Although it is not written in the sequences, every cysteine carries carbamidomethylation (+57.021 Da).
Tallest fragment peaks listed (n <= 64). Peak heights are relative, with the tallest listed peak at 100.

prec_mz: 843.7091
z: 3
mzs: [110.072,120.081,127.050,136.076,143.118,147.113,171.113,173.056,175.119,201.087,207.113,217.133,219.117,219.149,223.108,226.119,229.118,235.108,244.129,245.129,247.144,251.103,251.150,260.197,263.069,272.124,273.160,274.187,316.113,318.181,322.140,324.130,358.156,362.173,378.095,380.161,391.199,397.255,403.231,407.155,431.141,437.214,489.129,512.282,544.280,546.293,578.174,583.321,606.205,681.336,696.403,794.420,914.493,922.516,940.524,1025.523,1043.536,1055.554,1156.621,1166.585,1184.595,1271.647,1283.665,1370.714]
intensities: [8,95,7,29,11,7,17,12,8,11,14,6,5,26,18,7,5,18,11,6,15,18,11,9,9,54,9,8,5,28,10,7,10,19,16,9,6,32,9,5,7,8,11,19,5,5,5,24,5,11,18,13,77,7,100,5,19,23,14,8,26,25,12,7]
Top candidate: GDVFSYAEDDM(+15.99)VEDPFLADHLK (very strong, 99%)
Modifications: oxidation on M11
Bonds covered: 12 of 21
Marked peaks:
- Imm-H, 110.072
- Imm-F, 120.081
- Imm-Y, 136.076
- y1+, 147.113
- b2+, 173.056
- internal-AE, 201.087
- internal-FS-CO, 207.113
- internal-PF-CO, 217.133
- internal-VF-CO, 219.149
- internal-SY-CO, 223.108
- internal-VE, 229.118
- internal-FS, 235.108
- a3+, 244.129
- internal-PF, 245.129
- internal-VF, 247.144
- internal-SY, 251.103
- internal-HL, 251.150
- y2+, 260.197
- internal-DM(+15.99), 263.069
- b3+, 272.124
- internal-AED, 316.113
- internal-SYA, 322.140
- internal-ADH, 324.130
- internal-DVF, 362.173
- internal-DDM(+15.99), 378.095
- y3+, 397.255
- internal-AEDD, 431.141
- internal-LADH, 437.214
- y4+, 512.282
- internal-PFLAD, 544.280
- y5+, 583.321
- internal-PFLADH, 681.336
- y6+, 696.403
- y8-H2O+, 922.516
- y8+, 940.524
- y9+, 1055.554
- y10-H2O+, 1166.585
- y10+, 1184.595
- y11+, 1283.665

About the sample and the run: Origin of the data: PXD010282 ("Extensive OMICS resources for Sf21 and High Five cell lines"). Species listed for the study: Spodoptera frugiperda and Trichoplusia ni. Conditions of this sample: strain: Sf21; material: cells; extract: tryptic peptides, high pH reversed-phase prefractionated; method: MaxQuant Andromeda peak list, HCD FTMS. The peptides result from digestion with trypsin. These are deconvoluted peaks, so an ion of higher charge, the precursor included, can appear at its 1+ m/z.